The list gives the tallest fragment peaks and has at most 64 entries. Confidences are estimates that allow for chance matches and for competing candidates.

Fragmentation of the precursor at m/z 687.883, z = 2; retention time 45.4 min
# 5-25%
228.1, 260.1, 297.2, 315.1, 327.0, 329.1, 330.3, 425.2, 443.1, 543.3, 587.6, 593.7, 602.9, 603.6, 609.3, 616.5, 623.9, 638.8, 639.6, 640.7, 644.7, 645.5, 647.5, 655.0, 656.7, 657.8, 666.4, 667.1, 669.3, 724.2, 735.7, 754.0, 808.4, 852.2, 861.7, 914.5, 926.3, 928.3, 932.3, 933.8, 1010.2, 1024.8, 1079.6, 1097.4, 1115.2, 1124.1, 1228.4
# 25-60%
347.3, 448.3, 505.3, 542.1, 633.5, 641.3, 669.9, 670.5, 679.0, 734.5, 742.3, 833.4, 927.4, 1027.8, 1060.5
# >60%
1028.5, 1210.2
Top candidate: [Carbamyl]-GTIQVVTQGTSLK
Confidence: fairly high, 90%
Bonds covered: 10 of 12 | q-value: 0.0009 | From protein: D-3-phosphoglycerate dehydrogenase (Phgdh, Q61753) | Residues: 352-364 | Species: Mus musculus
Labelled peaks: y(2) at 260.1 | b(3)-H2O at 297.2 | b(3) at 315.1 | y(3)-H2O at 329.1 | y(3) at 347.3 | b(4)-H2O at 425.2 | b(4) at 443.1 | y(4) at 448.3 | y(5) at 505.3 | b(5) at 542.1 | y(6) at 633.5 | b(6) at 641.3 | precursor-H2O++ at 679.0 | y(7) at 734.5 | b(7) at 742.3 | y(8) at 833.4 | y(9)-H2O at 914.5 | b(9) at 927.4 | b(9) isotope at 928.3 | y(9) at 932.3 | b(10) at 1028.5 | y(10) at 1060.5 | b(12) at 1228.4

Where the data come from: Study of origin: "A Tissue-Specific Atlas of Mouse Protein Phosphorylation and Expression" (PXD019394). The biological source of the sample is Mus musculus. Enzyme: trypsin. The instrument was LTQ Orbitrap, and the fragmentation method was CID. Fragment m/z values are accurate only to about 0.5.